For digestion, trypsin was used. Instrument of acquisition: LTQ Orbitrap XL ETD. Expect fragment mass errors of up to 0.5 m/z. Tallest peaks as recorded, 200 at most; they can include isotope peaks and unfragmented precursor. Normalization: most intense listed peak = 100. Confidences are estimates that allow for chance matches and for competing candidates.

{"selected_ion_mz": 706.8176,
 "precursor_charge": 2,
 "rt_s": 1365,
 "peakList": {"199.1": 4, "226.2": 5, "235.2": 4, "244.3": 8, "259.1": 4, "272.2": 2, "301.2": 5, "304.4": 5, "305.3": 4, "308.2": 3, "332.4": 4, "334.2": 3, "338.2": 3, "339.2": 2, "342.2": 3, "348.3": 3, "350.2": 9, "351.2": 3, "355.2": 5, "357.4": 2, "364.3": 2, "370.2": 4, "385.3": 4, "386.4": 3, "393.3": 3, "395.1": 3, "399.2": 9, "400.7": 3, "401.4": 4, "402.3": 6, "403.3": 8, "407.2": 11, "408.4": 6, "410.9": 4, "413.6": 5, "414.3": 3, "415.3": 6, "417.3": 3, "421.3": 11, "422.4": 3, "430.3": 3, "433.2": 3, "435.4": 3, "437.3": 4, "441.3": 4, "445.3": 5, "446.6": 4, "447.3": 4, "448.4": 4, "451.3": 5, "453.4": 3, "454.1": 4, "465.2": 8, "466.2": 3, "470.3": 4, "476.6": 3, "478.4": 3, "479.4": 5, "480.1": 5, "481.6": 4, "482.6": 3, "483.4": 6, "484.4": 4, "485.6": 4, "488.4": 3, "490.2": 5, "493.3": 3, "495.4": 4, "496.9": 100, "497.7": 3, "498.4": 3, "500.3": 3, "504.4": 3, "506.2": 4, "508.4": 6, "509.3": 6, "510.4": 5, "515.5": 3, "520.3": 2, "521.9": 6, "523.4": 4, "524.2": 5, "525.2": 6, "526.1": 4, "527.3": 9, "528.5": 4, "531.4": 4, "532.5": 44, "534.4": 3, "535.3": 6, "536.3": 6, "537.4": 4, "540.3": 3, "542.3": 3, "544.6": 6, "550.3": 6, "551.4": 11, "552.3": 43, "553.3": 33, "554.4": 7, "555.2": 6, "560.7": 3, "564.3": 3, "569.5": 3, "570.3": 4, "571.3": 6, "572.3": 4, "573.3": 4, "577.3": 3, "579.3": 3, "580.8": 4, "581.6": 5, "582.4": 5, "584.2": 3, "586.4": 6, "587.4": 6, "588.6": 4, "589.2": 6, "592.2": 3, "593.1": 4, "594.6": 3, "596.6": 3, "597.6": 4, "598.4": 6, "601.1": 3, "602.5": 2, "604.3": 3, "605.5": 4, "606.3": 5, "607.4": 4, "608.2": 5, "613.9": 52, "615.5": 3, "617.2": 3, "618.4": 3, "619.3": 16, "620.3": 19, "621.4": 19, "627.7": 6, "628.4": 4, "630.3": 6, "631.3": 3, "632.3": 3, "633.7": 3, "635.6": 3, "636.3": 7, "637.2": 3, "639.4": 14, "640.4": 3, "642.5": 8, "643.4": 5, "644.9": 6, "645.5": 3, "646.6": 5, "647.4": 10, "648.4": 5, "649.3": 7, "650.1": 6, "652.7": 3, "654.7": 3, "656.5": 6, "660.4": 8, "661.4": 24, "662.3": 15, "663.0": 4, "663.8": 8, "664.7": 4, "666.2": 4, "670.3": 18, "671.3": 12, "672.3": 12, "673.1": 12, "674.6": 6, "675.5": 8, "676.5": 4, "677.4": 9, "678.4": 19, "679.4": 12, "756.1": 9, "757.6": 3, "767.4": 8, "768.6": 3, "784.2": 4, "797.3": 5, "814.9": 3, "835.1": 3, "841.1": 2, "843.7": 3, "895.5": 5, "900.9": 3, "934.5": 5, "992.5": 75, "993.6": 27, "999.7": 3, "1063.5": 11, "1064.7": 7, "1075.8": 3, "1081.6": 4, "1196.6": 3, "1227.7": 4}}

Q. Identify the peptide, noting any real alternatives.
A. SVYAPQQC(+57.02)M(+15.99)NAK
Conf.: 99%

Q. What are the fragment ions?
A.
y4 479.4
y5 639.4
y6 767.4
y7 895.5
y8 992.5
y8^2 496.9
y9 1063.5
y9^2 532.5
y10^2 613.9
b3 350.2
b4 421.3
b8 934.5
y5-H2O 621.4
b4-H2O 403.3
b5-H2O 500.3
a4 393.3
b3+i 351.2
b4+i 422.4
y5+i 640.4
y6+i 768.6
y8+i 993.6
y9+i 1064.7

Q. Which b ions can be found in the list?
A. b3, b4 and b8.

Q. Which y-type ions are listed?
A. y4, y5, y6, y7, y8, y9 and y10.

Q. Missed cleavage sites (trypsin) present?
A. Zero missed sites.

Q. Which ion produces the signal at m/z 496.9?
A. The annotation at m/z 496.9 is y8^2, which stands for the last 8 residues (PQQCMNAK), charge 2+.